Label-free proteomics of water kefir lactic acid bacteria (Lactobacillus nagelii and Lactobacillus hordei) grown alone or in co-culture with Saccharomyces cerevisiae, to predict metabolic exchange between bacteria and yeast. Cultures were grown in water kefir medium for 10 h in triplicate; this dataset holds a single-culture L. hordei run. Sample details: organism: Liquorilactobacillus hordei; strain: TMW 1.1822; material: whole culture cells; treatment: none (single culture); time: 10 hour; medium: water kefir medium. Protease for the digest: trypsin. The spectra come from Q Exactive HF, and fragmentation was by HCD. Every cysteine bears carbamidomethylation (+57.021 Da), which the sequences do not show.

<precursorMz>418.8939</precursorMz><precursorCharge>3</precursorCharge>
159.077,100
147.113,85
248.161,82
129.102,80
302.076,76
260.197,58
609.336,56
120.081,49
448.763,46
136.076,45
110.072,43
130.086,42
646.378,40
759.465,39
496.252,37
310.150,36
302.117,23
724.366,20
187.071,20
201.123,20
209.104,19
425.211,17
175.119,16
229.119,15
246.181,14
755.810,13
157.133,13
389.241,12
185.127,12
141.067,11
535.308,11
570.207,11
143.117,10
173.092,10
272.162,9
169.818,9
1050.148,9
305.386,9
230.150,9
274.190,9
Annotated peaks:
| m/z | ion |
|---|---|
| 147.113 | y1 +K |
| 260.197 | y2 +L |
| 389.241 | y3 +E |
| 646.378 | y6 +SGI |
| 759.465 | y7 +I |
| 448.763 | y8++ +H |
| 187.071 | b2 +DA |
| 129.102 | y1-H2O |
| 130.086 | y1-NH3 |
| 159.077 | a2 |
| 310.150 | TAH internal |
| 110.072 | immonium H |
Sequence: DATAHISGIELK [99%]
Elemental formula: C54H91N15O19; Calculated mass: 1253.6616 Da; Error: -1.3 ppm; Intensity explained: 49%; Bonds covered: 7 of 11; Protein: Dipeptidase PepV (BSQ49_08040, A0A3Q8CKJ9); Residues: 220-231; Species: Liquorilactobacillus hordei; Neutral mass: 1253.660 Da; Residues whose order the peaks leave open: D1-A2, T3-A4, S7-I9